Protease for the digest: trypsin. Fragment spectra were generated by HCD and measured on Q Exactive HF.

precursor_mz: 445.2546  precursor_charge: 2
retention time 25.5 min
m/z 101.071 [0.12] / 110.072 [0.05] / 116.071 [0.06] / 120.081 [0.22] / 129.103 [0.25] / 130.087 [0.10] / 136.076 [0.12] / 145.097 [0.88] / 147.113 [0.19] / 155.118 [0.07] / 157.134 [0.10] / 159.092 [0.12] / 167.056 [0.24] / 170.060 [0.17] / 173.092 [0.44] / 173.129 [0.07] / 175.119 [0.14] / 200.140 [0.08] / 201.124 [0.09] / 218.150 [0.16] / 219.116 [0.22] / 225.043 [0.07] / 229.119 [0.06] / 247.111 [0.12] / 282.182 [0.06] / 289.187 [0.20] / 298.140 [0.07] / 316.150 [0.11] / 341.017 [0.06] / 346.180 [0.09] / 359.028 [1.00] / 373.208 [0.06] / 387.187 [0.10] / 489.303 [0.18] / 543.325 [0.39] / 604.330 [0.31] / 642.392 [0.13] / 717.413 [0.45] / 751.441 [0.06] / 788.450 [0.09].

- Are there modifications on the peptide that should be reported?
  Modifications to report: none.

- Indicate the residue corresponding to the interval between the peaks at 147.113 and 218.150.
  A difference of 71.037 is observed; it matches alanine (A), residue mass 71.037.

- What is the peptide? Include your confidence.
  #1 TALDSLAAK (prob. 99%)

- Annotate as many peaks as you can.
  129.103 (y1-H2O), 130.087 (y1-NH3), 145.097 (a2), 147.113 (y1), 173.092 (b2), 200.140 (y2-H2O), 201.124 (y2-NH3), 218.150 (y2), 229.119 (int LD), 289.187 (y3), 298.140 (int LDS-H2O), 316.150 (int LDS), 387.187 (int ALDS), 489.303 (y5), 604.330 (y6), 717.413 (y7), 788.450 (y8)

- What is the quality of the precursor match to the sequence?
  The calculated m/z equals 445.2531; accordingly, the error equals +3.4 ppm.

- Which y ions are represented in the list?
  y1, y2, y3, y5, y6, y7 and y8.